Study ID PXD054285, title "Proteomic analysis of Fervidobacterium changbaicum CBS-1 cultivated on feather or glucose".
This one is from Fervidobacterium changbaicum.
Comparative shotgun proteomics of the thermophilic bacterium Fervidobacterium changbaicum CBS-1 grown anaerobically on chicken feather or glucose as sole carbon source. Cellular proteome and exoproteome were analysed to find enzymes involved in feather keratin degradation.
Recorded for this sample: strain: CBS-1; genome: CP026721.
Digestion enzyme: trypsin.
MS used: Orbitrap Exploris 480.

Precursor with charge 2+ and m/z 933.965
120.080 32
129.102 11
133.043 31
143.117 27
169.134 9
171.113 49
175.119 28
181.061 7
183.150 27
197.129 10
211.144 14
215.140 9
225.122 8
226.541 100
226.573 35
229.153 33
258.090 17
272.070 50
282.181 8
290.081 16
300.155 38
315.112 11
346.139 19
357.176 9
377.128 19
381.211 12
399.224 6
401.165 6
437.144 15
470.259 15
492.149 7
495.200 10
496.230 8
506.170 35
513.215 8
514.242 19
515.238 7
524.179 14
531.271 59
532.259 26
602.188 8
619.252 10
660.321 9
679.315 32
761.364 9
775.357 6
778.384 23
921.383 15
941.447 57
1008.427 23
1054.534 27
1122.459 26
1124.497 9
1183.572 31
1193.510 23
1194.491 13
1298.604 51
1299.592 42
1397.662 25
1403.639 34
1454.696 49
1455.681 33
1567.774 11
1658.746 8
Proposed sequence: AVELGVDEIYVFNNER
Confidence in the match: confident
Theoretical neutral mass: 1865.9159 Da
Protein: Ribosomal RNA small subunit methyltransferase E (CBS1_00720, A0ABX5QPL1)
Residues: 93-108
Species: Fervidobacterium changbaicum
Order not shown by the fragments: A1-V2, F12-E15
Fragment matches: 120.080: F immonium | 143.117: a_2+ | 171.113: b_2+ | 175.119: y_1+ | 300.155: b_3+ | 399.224: int(VELG) | 401.165: int(GVDE) | 470.259: b_5+ | 514.242: y_4-H2O+ | 679.315: y_5+ | 761.364: y_6-NH3+ | 778.384: y_6+ | 941.447: y_7+ | 1054.534: y_8+ | 1183.572: y_9+ | 1298.604: y_10+ | 1397.662: y_11+ | 1454.696: y_12+ | 1567.774: y_13+